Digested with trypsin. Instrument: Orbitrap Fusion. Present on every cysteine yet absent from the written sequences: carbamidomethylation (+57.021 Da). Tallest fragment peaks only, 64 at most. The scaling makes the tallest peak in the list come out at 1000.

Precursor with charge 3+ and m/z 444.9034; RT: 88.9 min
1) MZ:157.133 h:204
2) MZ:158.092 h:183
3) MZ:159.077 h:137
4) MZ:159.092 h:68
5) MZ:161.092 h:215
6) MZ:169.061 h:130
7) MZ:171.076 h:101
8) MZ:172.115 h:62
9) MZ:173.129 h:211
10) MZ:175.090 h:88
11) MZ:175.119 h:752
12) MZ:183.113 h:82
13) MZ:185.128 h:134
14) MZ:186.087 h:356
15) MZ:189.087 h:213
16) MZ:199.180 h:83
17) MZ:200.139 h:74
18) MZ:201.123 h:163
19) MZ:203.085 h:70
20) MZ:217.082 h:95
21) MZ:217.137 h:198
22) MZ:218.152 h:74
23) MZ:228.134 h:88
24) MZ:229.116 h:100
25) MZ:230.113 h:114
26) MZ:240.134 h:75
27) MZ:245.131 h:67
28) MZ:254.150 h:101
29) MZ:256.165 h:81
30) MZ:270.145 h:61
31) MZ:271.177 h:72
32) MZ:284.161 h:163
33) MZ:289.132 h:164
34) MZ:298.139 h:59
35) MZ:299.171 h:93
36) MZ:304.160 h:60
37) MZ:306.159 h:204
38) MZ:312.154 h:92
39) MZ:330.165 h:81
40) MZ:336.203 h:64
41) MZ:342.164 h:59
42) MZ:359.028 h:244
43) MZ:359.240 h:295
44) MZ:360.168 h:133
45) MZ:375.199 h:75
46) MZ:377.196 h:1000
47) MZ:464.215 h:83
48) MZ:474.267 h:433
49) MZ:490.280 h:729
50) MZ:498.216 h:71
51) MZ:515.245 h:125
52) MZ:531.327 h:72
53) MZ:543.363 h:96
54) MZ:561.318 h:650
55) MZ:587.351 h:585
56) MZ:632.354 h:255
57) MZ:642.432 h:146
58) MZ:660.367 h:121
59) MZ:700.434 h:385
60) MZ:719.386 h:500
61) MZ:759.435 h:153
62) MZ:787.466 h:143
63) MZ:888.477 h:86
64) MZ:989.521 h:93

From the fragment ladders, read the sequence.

The uncharged mass of the precursor at m/z 444.9034 (3+) is 1331.688 Da.

y ladder, read from the C-terminal end, beginning with water plus a proton (19.018):
y1 175.119: +156.101 = R
y2 306.159: +131.040 = M
y3 377.196: +71.037 = A
y4 490.280: +113.084 = L/I
y5 561.318: +71.038 = A
y6 632.354: +71.036 = A
y7 719.386: +87.032 = S
Last y ion to whole peptide (MH+): 613.31 = a gap, not read here

b ions, from the N-terminus, starting at a proton (1.007):
b2 186.087: +185.080 = maybe A + N, or G + Q; order not shown
b3 299.171: +113.084 = L/I
b5 515.245: +216.074 = maybe D + T, or E + S; order not shown

Joining the ladders at b 515.245 and y 719.386: 99.07 = V

From these steps alone: [185.080]L[216.074]VSAALAMR. Leu and Ile weigh the same, so both are written L.

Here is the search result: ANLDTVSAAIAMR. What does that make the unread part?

185.080 Da is AN, whose residues add up to 185.080.
216.074 Da is DT, whose residues add up to 216.075.
Whole peptide: calculated 1331.687 Da, measured 1331.688.

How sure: very strong, 99%
Fragment ions: 377.196 -> y3 | 175.119 -> y1 | 490.280 -> y4 | 561.318 -> y5 | 719.386 -> y7 | 186.087 -> b2 | 632.354 -> y6 | 173.129 -> int(TV-CO) | 306.159 -> y2 | 157.133 -> int(AI-CO) | 158.092 -> a2 | 289.132 -> y2-NH3 | 201.123 -> int(TV) | 159.077 -> int(SA) | 185.128 -> int(AI) | 360.168 -> y3-NH3 | 169.061 -> b2-NH3 | 515.245 -> b5 | 230.113 -> int(SAA) | 229.116 -> int(LD) | 217.082 -> int(DT) | 299.171 -> b3 | 312.154 -> int(LDT-H2O) | 175.090 -> int(AM-CO) | 228.134 -> int(NL) | 183.113 -> int(TV-H2O) | 330.165 -> int(LDT) | 256.165 -> int(AAI) | 200.139 -> int(NL-CO) | 271.177 -> a3 | 498.216 -> b5-NH3 | 203.085 -> int(AM)
Another precursor seems to contribute: TSLLDAIR/2 at m/z 444.76, with 189.087 -> b2 | 359.240 -> y3 | 474.267 -> y4 | 587.351 -> y5 | 700.434 -> y6 | 787.466 -> y7